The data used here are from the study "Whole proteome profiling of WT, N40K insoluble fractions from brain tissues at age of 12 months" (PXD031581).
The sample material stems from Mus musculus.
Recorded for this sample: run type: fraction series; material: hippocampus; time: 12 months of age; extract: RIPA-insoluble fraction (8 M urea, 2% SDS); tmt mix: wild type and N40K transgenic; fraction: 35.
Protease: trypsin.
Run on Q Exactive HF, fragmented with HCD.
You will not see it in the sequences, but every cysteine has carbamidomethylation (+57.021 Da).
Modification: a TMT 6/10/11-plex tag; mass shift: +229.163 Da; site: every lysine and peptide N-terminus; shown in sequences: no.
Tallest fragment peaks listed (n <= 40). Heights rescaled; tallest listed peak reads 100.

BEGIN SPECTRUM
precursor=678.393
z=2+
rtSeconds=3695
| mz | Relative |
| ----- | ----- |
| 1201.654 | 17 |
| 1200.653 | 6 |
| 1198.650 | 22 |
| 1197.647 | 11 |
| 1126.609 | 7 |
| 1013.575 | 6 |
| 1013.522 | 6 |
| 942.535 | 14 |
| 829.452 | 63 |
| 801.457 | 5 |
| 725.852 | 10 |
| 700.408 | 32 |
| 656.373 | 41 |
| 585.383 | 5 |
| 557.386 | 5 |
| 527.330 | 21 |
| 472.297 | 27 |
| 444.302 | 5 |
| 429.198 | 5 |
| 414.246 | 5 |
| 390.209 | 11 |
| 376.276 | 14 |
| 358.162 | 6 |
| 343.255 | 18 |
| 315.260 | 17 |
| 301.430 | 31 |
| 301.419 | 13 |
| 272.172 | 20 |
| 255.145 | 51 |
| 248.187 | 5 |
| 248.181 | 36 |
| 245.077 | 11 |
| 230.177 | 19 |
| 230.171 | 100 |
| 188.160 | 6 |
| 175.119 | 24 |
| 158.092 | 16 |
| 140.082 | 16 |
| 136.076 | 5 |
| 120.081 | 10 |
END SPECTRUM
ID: LEIDEIAAPR
Confidence: very high
Modified residues: only the fixed ones
Elemental formula: C57[13C]4H103N14[15N]O19
Calculated monoisotopic mass: 1354.7659 Da
Protein match: N(6)-adenosine-methyltransferase non-catalytic subunit METTL14 (Mettl14, Q3UIK4)
Observed mass: 1354.771 Da
Peak annotations:
175.12 → y1
272.17 → y2
414.25 → y4
527.33 → y5
656.37 → y6
1013.52 → y9
343.26 → b1
472.30 → b2
585.38 → b3
700.41 → b4
829.45 → b5
942.54 → b6
1013.58 → b7
158.09 → y1-NH3
255.15 → y2-NH3
315.26 → a1
444.30 → a2
557.39 → a3
801.46 → a5
245.08 → int(DE)
358.16 → int(EID)
429.20 → int(DEIA)
230.17 → cleaved tag